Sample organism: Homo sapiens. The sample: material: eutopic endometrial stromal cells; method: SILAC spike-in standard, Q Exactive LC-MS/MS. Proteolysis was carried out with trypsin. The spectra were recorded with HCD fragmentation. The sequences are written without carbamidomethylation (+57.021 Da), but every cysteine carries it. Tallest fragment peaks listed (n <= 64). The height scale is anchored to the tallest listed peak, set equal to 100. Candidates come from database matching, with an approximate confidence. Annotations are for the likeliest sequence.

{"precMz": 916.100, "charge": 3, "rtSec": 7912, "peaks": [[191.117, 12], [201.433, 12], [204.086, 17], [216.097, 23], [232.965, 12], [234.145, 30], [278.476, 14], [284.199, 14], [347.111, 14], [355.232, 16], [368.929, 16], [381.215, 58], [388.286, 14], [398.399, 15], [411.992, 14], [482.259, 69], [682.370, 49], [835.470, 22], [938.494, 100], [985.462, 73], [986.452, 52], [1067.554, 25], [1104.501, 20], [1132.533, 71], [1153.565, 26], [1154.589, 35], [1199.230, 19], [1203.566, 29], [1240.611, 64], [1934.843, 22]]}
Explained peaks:
m/z 234.145: y2
m/z 381.215: y3
m/z 482.259: y4
m/z 682.370: y6
m/z 938.494: y9
m/z 1153.565: y11
m/z 1240.611: y12
m/z 985.462: b8
m/z 1132.533: b9
m/z 1203.566: b10
m/z 191.117: b3-NH3++
m/z 216.097: internal SQ
Hits:
1) LQREEEEAFASSQSSQGAQSLTFSK isolated at M+1 (prob. 60%)
2) LQREEEEAFASSQ[Deamidated]SSQGAQSLTFSK (prob. 25%)
Source protein: Rab5 GDP/GTP exchange factor (RABGEF1, Q9UJ41) | Taxon: Homo sapiens | Measured neutral mass: 2745.278 Da (M+1 peak)